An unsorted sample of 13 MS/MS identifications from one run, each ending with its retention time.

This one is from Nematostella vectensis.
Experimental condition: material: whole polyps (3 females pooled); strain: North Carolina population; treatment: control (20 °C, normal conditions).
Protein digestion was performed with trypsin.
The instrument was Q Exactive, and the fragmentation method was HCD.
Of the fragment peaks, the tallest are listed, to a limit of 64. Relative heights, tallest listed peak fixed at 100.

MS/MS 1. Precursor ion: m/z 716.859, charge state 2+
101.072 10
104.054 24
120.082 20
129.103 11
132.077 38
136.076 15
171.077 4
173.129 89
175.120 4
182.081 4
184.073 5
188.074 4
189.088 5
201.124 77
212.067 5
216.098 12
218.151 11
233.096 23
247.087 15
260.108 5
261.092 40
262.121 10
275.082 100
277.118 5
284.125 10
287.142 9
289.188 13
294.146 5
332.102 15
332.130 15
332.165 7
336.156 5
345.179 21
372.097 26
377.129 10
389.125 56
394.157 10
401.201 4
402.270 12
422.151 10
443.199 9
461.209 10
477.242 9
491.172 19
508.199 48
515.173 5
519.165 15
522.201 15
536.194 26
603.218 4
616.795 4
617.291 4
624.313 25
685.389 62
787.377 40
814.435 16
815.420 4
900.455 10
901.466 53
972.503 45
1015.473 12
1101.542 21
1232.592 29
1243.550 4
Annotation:
| m/z | ion |
|---|---|
| 104.054 | Imm-M |
| 129.103 | y1-H2O |
| 173.129 | a2 |
| 201.124 | b2 |
| 218.151 | y2 |
| 284.125 | PAD internal |
| 289.188 | y3 |
| 332.130 | MEA internal |
| 332.165 | b3 |
| 402.270 | y4 |
| 443.199 | b4-H2O |
| 461.209 | b4 |
| 616.795 | y12++ |
| 617.291 | y12++ isotope |
| 685.389 | y7 |
| 814.435 | y8 |
| 901.466 | y9 |
| 972.503 | y10 |
| 1101.542 | y11 |
| 1232.592 | y12 |
Proposed peptide: TVMEASEPADIAAK, 99%
Retention time: 58.5 min

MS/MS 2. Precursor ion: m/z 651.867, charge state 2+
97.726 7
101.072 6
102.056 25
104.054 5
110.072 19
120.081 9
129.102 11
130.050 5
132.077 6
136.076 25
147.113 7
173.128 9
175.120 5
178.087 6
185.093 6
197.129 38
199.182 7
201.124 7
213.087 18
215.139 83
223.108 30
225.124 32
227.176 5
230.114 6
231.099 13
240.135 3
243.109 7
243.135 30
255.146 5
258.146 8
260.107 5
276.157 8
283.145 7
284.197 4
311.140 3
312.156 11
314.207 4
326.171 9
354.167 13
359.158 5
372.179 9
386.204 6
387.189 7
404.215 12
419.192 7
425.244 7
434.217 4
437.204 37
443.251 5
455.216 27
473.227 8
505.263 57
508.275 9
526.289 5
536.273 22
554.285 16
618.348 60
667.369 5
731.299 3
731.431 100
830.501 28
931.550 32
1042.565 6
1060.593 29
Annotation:
| m/z | ion |
|---|---|
| 101.072 | Imm-Q |
| 102.056 | a1 |
| 129.102 | y1-H2O |
| 147.113 | y1 |
| 173.128 | TV-CO internal |
| 199.182 | II-CO internal |
| 201.124 | TV internal |
| 213.087 | ET-H2O internal |
| 215.139 | a2 |
| 225.124 | b2-H2O |
| 227.176 | II internal |
| 230.114 | TQ internal |
| 231.099 | ET internal |
| 243.135 | b2 |
| 258.146 | y2-H2O |
| 276.157 | y2 |
| 314.207 | TVI internal |
| 354.167 | b3-H2O |
| 359.158 | TQE internal |
| 372.179 | b3 |
| 386.204 | y3-H2O |
| 387.189 | y3-NH3 |
| 404.215 | y3 |
| 443.251 | LETV internal |
| 455.216 | b4-H2O |
| 473.227 | b4 |
| 505.263 | y4 |
| 554.285 | b5-H2O |
| 618.348 | y5 |
| 667.369 | b6-H2O |
| 731.431 | y6 |
| 830.501 | y7 |
| 931.550 | y8 |
| 1060.593 | y9 |
Proposed peptide: ELETVIITQEK, 99%
Retention time: 78.7 min

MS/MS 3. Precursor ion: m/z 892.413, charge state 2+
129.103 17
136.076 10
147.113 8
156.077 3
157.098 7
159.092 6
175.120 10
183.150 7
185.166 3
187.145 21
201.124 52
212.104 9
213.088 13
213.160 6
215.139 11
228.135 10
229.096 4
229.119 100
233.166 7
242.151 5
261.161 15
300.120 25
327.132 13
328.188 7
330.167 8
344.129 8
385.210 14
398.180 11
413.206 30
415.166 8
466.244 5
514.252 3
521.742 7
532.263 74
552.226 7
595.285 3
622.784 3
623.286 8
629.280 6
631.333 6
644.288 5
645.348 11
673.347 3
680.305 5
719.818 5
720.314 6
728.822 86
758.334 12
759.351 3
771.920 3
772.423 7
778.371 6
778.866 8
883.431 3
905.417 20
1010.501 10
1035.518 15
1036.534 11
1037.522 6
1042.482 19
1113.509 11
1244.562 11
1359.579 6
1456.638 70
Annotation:
| m/z | ion |
|---|---|
| 136.076 | Imm-Y |
| 175.120 | y1 |
| 185.166 | LV-CO internal |
| 201.124 | a2 |
| 213.088 | PD internal |
| 213.160 | LV internal |
| 229.119 | b2 |
| 328.188 | b3 |
| 344.129 | PDM internal |
| 415.166 | PDMA internal |
| 466.244 | y3 |
| 521.742 | y7++ |
| 552.226 | PDMAH internal |
| 595.285 | y4 |
| 622.784 | y9++ |
| 680.305 | y10++ |
| 719.818 | y11-H2O++ |
| 720.314 | y11-NH3++ |
| 728.822 | y11++ |
| 758.334 | y5 |
| 905.417 | y6 |
| 1042.482 | y7 |
| 1113.509 | y8 |
| 1244.562 | y9 |
| 1359.579 | y10 |
| 1456.638 | y11 |
Proposed peptide: DLVPDMAHFYEQYR, 99%
Retention time: 112.8 min

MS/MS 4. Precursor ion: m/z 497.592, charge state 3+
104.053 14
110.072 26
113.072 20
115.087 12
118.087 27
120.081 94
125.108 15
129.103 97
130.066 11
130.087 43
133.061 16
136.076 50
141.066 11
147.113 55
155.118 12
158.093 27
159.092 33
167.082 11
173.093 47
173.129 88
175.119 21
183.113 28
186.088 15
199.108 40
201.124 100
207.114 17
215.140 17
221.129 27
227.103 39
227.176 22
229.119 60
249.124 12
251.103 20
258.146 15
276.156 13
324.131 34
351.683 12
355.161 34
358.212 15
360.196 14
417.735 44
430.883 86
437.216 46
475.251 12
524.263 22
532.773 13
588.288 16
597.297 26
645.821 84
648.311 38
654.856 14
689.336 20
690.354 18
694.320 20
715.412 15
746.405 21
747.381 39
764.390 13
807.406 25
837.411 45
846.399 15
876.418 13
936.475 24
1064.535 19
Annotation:
| m/z | ion |
|---|---|
| 120.081 | Imm-F |
| 129.103 | y1-H2O |
| 130.087 | y1-NH3 |
| 147.113 | y1 |
| 173.129 | a2 |
| 183.113 | b2-H2O |
| 201.124 | b2 |
| 258.146 | y2-H2O |
| 276.156 | y2 |
| 355.161 | PEQ internal |
| 430.883 | y10+++ |
| 524.263 | y8-NH3++ |
| 532.773 | y8++ |
| 588.288 | y9-H2O++ |
| 597.297 | y9++ |
| 645.821 | y10++ |
| 689.336 | y11++ |
| 837.411 | y6 |
| 936.475 | y7 |
| 1064.535 | y8 |
Proposed peptide: LSPEQVFEREEK, 99%
Retention time: 72.1 min

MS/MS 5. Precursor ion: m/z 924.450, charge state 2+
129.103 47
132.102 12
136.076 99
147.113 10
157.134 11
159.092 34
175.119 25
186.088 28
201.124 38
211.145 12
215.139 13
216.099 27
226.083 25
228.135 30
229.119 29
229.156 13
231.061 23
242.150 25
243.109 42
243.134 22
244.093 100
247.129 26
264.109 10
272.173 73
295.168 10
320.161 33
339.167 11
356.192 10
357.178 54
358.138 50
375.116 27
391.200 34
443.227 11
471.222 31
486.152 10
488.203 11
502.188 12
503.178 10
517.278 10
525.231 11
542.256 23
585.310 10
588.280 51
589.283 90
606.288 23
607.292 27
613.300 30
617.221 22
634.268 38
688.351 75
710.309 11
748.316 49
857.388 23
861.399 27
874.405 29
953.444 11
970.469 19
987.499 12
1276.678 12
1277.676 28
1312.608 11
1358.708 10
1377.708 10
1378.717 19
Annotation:
| m/z | ion |
|---|---|
| 132.102 | y1 |
| 216.099 | a2 |
| 226.083 | b2-H2O |
| 229.119 | y2-H2O |
| 244.093 | b2 |
| 247.129 | y2 |
| 339.167 | ENL-H2O internal |
| 356.192 | LNQ internal |
| 357.178 | ENL internal |
| 358.138 | b3 |
| 375.116 | GSDD internal |
| 443.227 | a4 |
| 471.222 | b4 |
| 488.203 | y5-H2O |
| 525.231 | b5-NH3 |
| 542.256 | b5 |
| 613.300 | b6 |
| 634.268 | y6 |
| 710.309 | b7-NH3 |
| 748.316 | y7 |
| 857.388 | b8-NH3 |
| 861.399 | y8 |
| 874.405 | b8 |
| 970.469 | b9-NH3 |
| 987.499 | b9 |
Proposed peptide: NENLAANFLLNQGSDDL, 99%
Retention time: 134.0 min

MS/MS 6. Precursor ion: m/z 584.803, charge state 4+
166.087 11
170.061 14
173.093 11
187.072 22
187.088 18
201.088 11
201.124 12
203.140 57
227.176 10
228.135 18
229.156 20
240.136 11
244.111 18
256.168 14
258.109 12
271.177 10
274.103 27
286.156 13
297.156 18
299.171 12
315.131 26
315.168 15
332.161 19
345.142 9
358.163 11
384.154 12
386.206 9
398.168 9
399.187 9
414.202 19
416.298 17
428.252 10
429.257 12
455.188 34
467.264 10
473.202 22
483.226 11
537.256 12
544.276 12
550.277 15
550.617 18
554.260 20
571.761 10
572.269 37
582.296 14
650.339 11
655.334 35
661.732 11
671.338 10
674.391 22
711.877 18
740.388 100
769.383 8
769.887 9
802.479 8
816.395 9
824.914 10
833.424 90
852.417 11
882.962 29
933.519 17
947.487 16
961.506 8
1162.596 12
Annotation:
| m/z | ion |
|---|---|
| 187.072 | AD internal |
| 228.135 | AGV internal |
| 244.111 | WG internal |
| 256.168 | GVV internal |
| 258.109 | ADA internal |
| 274.103 | b3 |
| 286.156 | VW internal |
| 299.171 | AAGV internal |
| 315.131 | DAAG internal |
| 345.142 | b4 |
| 398.168 | b5-H2O |
| 416.298 | y3 |
| 455.188 | b6-H2O |
| 467.264 | y7++ |
| 473.202 | b6 |
| 544.276 | a7 |
| 554.260 | b7-H2O |
| 572.269 | b7 |
| 655.334 | y10++ |
| 671.338 | b8 |
| 674.391 | y5 |
| 711.877 | y11++ |
| 740.388 | y12++ |
| 802.479 | y6 |
| 824.914 | y13-NH3++ |
| 833.424 | y13++ |
| 882.962 | y14++ |
| 933.519 | y7 |
| 1162.596 | y9 |
Proposed peptide: SADAAGVVWGLFNDMKEELRK, 99%
Retention time: 136.2 min

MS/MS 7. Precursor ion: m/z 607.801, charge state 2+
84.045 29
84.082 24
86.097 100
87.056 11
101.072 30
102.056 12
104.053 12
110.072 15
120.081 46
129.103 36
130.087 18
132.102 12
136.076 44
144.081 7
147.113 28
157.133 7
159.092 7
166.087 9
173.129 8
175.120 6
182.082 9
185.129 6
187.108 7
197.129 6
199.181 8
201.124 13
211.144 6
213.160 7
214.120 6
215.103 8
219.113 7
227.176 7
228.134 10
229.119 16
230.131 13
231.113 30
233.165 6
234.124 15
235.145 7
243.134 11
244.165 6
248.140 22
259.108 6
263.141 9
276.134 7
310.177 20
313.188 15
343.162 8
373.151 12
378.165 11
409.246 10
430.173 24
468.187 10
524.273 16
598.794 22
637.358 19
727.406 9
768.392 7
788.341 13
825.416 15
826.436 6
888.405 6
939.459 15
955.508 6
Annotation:
| m/z | ion |
|---|---|
| 84.045 | Imm-Q-NH3 |
| 84.082 | Imm-K-NH3 |
| 86.097 | Imm-L/I |
| 87.056 | Imm-N |
| 101.072 | a1 |
| 104.053 | Imm-M |
| 120.081 | Imm-F |
| 129.103 | y1-H2O |
| 130.087 | y1-NH3 |
| 136.076 | Imm-Y |
| 147.113 | y1 |
| 187.108 | DV-CO internal |
| 201.124 | ID-CO internal |
| 215.103 | DV internal |
| 229.119 | ID internal |
| 235.145 | VY-CO internal |
| 248.140 | a2 |
| 259.108 | b2-NH3 |
| 263.141 | VY internal |
| 276.134 | b2 |
| 310.177 | y2 |
| 373.151 | b3-NH3 |
| 378.165 | DVY internal |
| 409.246 | y3 |
| 430.173 | b4-NH3 |
| 524.273 | y4 |
| 598.794 | prec-H2O++ |
| 637.358 | y5 |
| 768.392 | y6 |
| 788.341 | b7-H2O |
| 825.416 | y7 |
| 939.459 | y8 |
Proposed peptide: QFNGMIDVYK, 99%
Retention time: 85.3 min

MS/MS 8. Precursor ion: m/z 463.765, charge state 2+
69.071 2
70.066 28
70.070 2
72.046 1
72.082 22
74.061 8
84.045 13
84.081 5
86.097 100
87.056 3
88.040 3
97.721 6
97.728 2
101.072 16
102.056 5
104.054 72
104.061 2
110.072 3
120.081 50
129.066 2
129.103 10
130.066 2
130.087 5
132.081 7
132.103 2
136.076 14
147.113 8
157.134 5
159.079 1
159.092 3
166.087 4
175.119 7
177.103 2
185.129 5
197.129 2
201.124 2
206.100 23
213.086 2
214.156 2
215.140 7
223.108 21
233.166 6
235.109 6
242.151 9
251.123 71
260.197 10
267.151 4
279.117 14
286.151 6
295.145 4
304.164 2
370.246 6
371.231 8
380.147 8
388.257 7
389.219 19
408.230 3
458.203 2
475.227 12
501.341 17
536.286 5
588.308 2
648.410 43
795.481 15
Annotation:
| m/z | ion |
|---|---|
| 84.045 | Imm-Q-NH3 |
| 84.081 | Imm-K-NH3 |
| 86.097 | Imm-L/I |
| 101.072 | Imm-Q |
| 104.054 | Imm-M |
| 120.081 | Imm-F |
| 129.103 | y1-H2O |
| 130.087 | y1-NH3 |
| 147.113 | y1 |
| 214.156 | LQ-CO internal |
| 242.151 | LQ internal |
| 251.123 | a2 |
| 260.197 | y2 |
| 267.151 | FF-CO internal |
| 279.117 | b2 |
| 295.145 | FF internal |
| 370.246 | y3-H2O |
| 371.231 | y3-NH3 |
| 388.257 | y3 |
| 389.219 | FLQ internal |
| 408.230 | FFL internal |
| 501.341 | y4 |
| 536.286 | FFLQ internal |
| 648.410 | y5 |
| 795.481 | y6 |
Proposed peptide: MFFLQIK, 99%
Retention time: 105.7 min

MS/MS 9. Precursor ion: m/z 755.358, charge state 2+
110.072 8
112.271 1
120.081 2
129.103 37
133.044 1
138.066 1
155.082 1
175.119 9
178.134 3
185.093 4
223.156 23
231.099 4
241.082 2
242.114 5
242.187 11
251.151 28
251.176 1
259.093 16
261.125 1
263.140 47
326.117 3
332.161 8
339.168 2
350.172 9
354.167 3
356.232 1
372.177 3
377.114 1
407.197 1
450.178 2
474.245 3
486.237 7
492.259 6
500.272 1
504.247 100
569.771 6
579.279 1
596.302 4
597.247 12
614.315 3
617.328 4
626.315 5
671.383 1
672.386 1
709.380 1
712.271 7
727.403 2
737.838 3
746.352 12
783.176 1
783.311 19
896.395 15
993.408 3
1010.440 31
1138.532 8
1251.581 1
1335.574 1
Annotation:
| m/z | ion |
|---|---|
| 120.081 | Imm-F |
| 133.044 | Imm-C(cam) |
| 175.119 | y1 |
| 231.099 | a2 |
| 241.082 | b2-H2O |
| 259.093 | b2 |
| 354.167 | b3-H2O |
| 356.232 | LKN internal |
| 372.177 | b3 |
| 450.178 | y3 |
| 500.272 | b4 |
| 569.771 | y9++ |
| 596.302 | b5-H2O |
| 597.247 | y4 |
| 614.315 | b5 |
| 626.315 | y10++ |
| 712.271 | y5 |
| 727.403 | b6 |
| 746.352 | prec-H2O++ |
| 783.311 | y6 |
| 896.395 | y7 |
| 993.408 | y8-NH3 |
| 1010.440 | y8 |
| 1138.532 | y9 |
Proposed peptide: EELKNLADFC[Carbamidomethyl]DR, 99%
Retention time: 77.2 min

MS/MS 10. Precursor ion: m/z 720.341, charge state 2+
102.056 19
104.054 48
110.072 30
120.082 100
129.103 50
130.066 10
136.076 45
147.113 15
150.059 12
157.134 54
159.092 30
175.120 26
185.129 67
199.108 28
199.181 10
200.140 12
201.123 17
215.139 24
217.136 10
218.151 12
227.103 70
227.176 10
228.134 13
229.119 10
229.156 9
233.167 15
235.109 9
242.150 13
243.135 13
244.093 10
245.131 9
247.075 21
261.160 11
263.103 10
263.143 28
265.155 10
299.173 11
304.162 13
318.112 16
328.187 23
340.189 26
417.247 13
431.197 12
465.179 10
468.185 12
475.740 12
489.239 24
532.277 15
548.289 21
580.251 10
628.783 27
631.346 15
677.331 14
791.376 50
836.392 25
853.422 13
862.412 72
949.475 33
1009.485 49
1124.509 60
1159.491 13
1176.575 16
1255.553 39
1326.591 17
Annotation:
| m/z | ion |
|---|---|
| 102.056 | Imm-E |
| 104.054 | Imm-M |
| 120.082 | Imm-F |
| 157.134 | a2 |
| 175.120 | y1 |
| 185.129 | b2 |
| 215.139 | LE-CO internal |
| 217.136 | ML-CO internal |
| 235.109 | DF-CO internal |
| 243.135 | LE internal |
| 244.093 | NE internal |
| 245.131 | ML internal |
| 247.075 | MD internal |
| 263.103 | DF internal |
| 304.162 | y2 |
| 318.112 | AMD internal |
| 417.247 | y3 |
| 431.197 | b4 |
| 465.179 | AMDF internal |
| 548.289 | y4 |
| 677.331 | y5 |
| 791.376 | y6 |
| 862.412 | y7 |
| 1009.485 | y8 |
| 1124.509 | y9 |
| 1255.553 | y10 |
| 1326.591 | y11 |
Proposed peptide: LAMDFANEMLER, 99%
Retention time: 111.6 min

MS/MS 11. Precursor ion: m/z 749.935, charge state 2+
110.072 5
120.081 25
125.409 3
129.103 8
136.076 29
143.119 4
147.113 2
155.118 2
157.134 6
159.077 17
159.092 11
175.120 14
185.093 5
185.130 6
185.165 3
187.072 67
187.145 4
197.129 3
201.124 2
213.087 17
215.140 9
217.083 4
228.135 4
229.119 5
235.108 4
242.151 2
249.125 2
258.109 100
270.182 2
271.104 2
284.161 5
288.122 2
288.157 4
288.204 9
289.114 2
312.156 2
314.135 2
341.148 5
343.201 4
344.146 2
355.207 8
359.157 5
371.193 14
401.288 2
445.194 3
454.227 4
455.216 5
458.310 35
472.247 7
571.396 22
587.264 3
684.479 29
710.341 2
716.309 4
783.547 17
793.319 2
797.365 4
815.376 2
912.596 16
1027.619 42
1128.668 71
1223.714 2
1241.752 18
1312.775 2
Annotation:
| m/z | ion |
|---|---|
| 157.134 | AL-CO internal |
| 159.077 | a2 |
| 175.120 | y1 |
| 185.130 | AL internal |
| 187.072 | b2 |
| 187.145 | LT-CO internal |
| 197.129 | LT-H2O internal |
| 201.124 | EV-CO internal |
| 215.140 | LT internal |
| 217.083 | TD internal |
| 229.119 | EV internal |
| 258.109 | b3 |
| 288.204 | y2 |
| 343.201 | a4 |
| 344.146 | DEV internal |
| 371.193 | b4 |
| 401.288 | y3 |
| 445.194 | TDEV internal |
| 454.227 | b5-H2O |
| 458.310 | y4 |
| 472.247 | b5 |
| 571.396 | y5 |
| 587.264 | b6 |
| 684.479 | y6 |
| 716.309 | b7 |
| 783.547 | y7 |
| 797.365 | b8-H2O |
| 815.376 | b8 |
| 912.596 | y8 |
| 1027.619 | y9 |
| 1128.668 | y10 |
| 1241.752 | y11 |
Proposed peptide: DAALTDEVILGLLR, 99%
Retention time: 146.7 min

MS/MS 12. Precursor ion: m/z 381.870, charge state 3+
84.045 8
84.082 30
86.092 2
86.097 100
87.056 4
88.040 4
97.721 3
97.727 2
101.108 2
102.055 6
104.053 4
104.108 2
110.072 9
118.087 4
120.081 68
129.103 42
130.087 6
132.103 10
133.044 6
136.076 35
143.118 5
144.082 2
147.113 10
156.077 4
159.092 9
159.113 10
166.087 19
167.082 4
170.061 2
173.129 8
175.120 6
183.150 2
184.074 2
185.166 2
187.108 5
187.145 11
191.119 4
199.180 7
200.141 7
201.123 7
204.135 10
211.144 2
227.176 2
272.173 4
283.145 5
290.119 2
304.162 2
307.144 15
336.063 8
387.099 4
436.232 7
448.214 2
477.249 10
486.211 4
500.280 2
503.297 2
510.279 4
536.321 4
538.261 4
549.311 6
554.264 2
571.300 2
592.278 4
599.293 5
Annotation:
| m/z | ion |
|---|---|
| 84.082 | Imm-K-NH3 |
| 86.097 | Imm-L/I |
| 88.040 | Imm-D |
| 101.108 | Imm-K |
| 120.081 | Imm-F |
| 129.103 | y1-H2O |
| 130.087 | y1-NH3 |
| 133.044 | Imm-C(cam) |
| 136.076 | Imm-Y |
| 147.113 | y1 |
| 290.119 | y2-NH3 |
| 307.144 | y2 |
| 477.249 | y4 |
| 554.264 | KFYD internal |
| 592.278 | y5 |
Proposed peptide: LKFYDGLC[Carbamidomethyl]K, 95%
Retention time: 63.4 min

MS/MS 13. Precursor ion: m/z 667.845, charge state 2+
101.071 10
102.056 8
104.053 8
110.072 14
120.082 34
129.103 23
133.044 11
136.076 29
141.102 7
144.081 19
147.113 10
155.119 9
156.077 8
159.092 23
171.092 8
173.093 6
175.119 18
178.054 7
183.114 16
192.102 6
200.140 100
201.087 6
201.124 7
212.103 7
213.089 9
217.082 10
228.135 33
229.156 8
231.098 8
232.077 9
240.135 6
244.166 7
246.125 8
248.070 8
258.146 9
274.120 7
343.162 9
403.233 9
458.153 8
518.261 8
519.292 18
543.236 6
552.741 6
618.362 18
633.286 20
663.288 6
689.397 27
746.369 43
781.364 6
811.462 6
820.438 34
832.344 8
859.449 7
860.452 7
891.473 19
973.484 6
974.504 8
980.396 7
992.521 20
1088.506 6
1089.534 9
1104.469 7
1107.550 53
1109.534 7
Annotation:
| m/z | ion |
|---|---|
| 104.053 | Imm-M |
| 173.093 | TA internal |
| 175.119 | y1 |
| 200.140 | a2 |
| 217.082 | DT internal |
| 228.135 | b2 |
| 240.135 | AVS-H2O internal |
| 258.146 | AVS internal |
| 343.162 | b3 |
| 519.292 | y5 |
| 618.362 | y6 |
| 689.397 | y7 |
| 820.438 | y8 |
| 891.473 | y9 |
| 974.504 | y10-H2O |
| 992.521 | y10 |
| 1089.534 | y11-H2O |
| 1107.550 | y11 |
Proposed peptide: NIDTAMAVSSGLR, 99%
Retention time: 80.7 min